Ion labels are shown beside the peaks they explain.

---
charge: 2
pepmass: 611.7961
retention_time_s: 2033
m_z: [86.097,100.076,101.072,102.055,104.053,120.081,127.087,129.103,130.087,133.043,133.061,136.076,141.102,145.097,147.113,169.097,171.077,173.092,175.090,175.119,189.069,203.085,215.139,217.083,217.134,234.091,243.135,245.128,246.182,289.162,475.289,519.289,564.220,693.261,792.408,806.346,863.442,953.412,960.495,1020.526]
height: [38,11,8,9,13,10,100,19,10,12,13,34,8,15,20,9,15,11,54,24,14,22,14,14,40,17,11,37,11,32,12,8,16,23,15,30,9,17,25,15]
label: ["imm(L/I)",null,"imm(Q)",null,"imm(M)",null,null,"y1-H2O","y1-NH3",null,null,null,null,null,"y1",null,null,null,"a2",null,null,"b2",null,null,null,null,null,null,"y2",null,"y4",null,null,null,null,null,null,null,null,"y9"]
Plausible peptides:
- AMDTDTLTQVK - probable, 90%
Modified residues: none; Theoretical neutral mass: 1221.5911 Da; Explained intensity: 27%; Bond coverage: 4 of 10; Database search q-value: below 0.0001; Source protein: Sema domain-containing protein (PLXND1, A0ABI7X307); Residues: 1576-1586; Taxon: Felis catus; Residues whose order the peaks leave open: A1-M2, D3-L7, T8-Q9
Probably mixed in: C(cam)TPAC(cam)ISLGSR [z=2] - 175.119 = y1 | 519.289 = y5 | 792.408 = y7 | 863.442 = y8 | 960.495 = y9

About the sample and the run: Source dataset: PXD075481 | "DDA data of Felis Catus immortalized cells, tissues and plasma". Sample: Felis catus. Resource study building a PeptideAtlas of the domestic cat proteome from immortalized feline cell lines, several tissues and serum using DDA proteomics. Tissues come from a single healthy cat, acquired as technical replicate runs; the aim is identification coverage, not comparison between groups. Recorded for this sample: material: brain tissue; health: healthy. Digested with trypsin. Run on Q Exactive HF, fragmented with HCD.